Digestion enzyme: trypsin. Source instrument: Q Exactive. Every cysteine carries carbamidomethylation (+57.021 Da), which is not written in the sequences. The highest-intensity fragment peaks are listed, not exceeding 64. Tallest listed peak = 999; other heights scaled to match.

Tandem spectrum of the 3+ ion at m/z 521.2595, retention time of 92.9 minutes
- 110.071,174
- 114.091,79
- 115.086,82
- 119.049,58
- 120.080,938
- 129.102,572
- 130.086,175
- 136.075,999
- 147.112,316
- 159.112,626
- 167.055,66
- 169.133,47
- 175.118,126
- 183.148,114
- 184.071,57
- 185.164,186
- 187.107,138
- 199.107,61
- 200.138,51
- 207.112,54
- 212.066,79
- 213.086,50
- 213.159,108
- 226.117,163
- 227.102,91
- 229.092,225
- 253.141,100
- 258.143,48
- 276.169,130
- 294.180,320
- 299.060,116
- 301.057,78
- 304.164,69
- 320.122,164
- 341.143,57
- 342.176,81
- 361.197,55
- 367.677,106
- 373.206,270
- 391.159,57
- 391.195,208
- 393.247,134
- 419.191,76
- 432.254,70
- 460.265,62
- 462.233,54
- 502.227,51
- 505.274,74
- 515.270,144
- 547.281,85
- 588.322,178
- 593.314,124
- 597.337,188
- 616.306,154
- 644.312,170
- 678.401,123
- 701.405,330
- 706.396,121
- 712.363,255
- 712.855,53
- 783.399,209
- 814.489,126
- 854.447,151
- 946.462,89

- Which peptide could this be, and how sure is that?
  FKDPQYADGFVFK - 99%

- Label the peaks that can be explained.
  Imm-F at 120.080, y1-H2O at 129.102, y1-NH3 at 130.086, Imm-Y at 136.075, y1 at 147.112, b2 at 276.169, y2 at 294.180, int. GFV at 304.164, int. DGF at 320.122, int. DPQ at 341.143, int. ADGF at 391.159, b3 at 391.195, y3 at 393.247, int. DGFV at 419.191, y5 at 597.337, b5 at 616.306, y6 at 712.363, y7 at 783.399, y8 at 946.462

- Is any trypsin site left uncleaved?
  Number missed: 1, directly after K2.

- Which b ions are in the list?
  b2, b3 and b5.

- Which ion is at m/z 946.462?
  That's y8 at m/z 946.462, in other words the last 8 residues (YADGFVFK), charge 1+.